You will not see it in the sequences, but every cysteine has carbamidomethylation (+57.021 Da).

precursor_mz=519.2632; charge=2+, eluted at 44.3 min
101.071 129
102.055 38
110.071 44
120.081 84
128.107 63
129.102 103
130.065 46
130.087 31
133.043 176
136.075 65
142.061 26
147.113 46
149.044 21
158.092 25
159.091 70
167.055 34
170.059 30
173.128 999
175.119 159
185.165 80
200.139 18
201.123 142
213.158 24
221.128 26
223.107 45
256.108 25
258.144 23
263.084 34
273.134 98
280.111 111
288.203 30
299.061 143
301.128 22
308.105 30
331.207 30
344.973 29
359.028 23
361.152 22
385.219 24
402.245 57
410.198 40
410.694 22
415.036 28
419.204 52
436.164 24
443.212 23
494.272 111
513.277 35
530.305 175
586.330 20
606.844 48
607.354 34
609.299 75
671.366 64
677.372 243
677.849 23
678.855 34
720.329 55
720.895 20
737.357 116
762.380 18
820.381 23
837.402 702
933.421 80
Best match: TVCFQNLR (0.99)
Modifications: only the fixed ones | Molecular formula: C44H72N14O13S | Explained intensity: 62% | Bond coverage: 6 of 7 | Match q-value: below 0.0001 | Protein match: Cytoplasmic FMR1-interacting protein 1 (CYFIP1, Q7L576) | Location: 991-998 | Protein's organism: Homo sapiens | Measured neutral mass: 1036.512 Da | Order not fixed by the main ion series: T1-V2
Identified fragments: imm. Q (101.07) | imm. F (120.08) | imm. C(cam) (133.04) | y1-NH3 (158.09) | a2 (173.13) | y1 (175.12) | b2 (201.12) | int CF-CO (280.11) | y2 (288.20) | int CF (308.11) | b3 (361.15) | y3-NH3 (385.22) | y3 (402.25) | y6-NH3++ (410.69) | y6++ (419.20) | int CFQ (436.16) | y4-NH3 (513.28) | y4 (530.31) | y5 (677.37) | y6-NH3 (820.38) | y6 (837.40)
Likely co-fragmented peptide: NWQDYGVR [z=2] - b2 (301.13) | y3 (331.21) | y4 (494.27) | y5 (609.30) | y6 (737.36)

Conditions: The sample originates from Homo sapiens. Sample details: material: tumor tissue; clinical group: papillary craniopharyngioma. Proteolysis: trypsin. Data were collected with HCD fragmentation on Q Exactive Plus.